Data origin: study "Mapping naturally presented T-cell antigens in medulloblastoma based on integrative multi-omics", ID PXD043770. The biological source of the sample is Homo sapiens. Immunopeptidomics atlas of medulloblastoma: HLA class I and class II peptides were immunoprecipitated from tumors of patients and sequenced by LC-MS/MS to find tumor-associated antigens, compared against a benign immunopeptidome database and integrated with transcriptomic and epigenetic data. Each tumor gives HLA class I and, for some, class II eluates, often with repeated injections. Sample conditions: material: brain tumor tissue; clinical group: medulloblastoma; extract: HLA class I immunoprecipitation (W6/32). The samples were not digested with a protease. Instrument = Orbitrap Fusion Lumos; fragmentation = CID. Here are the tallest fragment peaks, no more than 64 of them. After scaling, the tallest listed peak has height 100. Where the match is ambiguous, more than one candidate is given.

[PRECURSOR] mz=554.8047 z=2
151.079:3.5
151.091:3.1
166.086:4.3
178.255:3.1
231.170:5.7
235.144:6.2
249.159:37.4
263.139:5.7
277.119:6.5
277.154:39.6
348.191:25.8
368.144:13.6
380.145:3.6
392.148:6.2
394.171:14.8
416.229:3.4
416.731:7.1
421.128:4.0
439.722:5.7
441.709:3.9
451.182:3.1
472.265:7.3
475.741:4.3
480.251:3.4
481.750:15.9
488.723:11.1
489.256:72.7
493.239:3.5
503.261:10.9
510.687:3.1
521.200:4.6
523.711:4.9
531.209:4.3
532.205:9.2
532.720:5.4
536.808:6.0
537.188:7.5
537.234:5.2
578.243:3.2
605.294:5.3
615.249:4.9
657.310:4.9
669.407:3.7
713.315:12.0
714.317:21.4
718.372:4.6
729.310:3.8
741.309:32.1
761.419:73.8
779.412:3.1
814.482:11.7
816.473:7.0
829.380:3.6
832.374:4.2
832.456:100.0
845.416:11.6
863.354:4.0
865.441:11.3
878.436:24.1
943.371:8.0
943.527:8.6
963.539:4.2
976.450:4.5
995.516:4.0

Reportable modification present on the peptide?
No, none.

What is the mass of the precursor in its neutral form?
The neutral mass is 1107.595 Da, from (m/z − 1.00728) × 2.

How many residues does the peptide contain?
The peptide has 9 residues.

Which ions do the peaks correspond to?
ion	m/z
y1	166.086
a2	249.159
y2-18	277.119
b2	277.154
b3	348.191
y7(2+)	416.731
b8(2+)	472.265
y8-18(2+)	489.256
y6	761.419
b7	814.482
y7	832.456
b8	943.527
y8	995.516

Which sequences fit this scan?
IYAPKLQEF
Posterior probability: 0.99
Probably mixed in: VYENVSHFL, 2+, precursor 554.28. Ions: b2 263.139, y3 416.229, y4 503.261, b5 605.294, b7 829.380, y7 845.416, b8 976.450